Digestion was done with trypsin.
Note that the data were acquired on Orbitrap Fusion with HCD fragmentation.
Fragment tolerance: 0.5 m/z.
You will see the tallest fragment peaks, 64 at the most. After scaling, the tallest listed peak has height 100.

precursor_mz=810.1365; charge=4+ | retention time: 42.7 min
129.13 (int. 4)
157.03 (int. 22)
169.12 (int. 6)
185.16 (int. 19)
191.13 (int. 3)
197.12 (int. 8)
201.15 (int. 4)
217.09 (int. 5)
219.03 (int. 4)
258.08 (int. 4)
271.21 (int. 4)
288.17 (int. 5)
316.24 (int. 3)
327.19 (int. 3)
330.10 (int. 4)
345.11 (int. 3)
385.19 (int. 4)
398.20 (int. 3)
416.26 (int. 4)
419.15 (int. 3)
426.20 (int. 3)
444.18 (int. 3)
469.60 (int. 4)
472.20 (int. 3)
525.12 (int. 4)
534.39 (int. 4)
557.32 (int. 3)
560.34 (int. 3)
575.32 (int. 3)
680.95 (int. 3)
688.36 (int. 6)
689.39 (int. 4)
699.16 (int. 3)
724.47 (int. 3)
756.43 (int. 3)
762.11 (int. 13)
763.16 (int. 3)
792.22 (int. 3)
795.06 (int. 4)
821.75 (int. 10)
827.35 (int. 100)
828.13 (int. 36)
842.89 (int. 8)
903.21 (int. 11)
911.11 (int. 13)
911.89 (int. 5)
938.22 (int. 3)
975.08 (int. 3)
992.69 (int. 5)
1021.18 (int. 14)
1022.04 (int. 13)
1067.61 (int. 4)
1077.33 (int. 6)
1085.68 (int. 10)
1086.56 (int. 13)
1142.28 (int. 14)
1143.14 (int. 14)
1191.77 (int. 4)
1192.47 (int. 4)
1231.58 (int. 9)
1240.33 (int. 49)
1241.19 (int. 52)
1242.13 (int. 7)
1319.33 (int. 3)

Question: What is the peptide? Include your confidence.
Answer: AIMSEAGVPVIEGYHGDDQSDQHLKEQAGR
Match probability: 0.99
Other possibilities: nothing close

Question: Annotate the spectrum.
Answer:
m/z 157.03: y1-H2O or a2
m/z 185.16: b2
m/z 288.17: a3
m/z 316.24: b3
m/z 385.19: b4-H2O
m/z 560.34: y5
m/z 688.36: y6
m/z 762.11: y20³⁺
m/z 827.35: y22³⁺
m/z 903.21: y25³⁺
m/z 911.11: y16²⁺
m/z 992.69: y17²⁺
m/z 1021.18: y18²⁺
m/z 1085.68: y19²⁺
m/z 1086.56: b21²⁺
m/z 1142.28: y20²⁺
m/z 1191.77: y21²⁺
m/z 1231.58: y22-NH3²⁺ or y22-H2O²⁺
m/z 1240.33: y22²⁺

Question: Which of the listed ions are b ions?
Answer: b2, b3 and b21.

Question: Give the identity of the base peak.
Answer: The identity of the m/z 827.35 peak is y22³⁺: the last 22 residues (PVIEGYHGDDQSDQHLKEQAGR), charge 3+.

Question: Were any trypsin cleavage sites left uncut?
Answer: The sequence shows 1: after K25.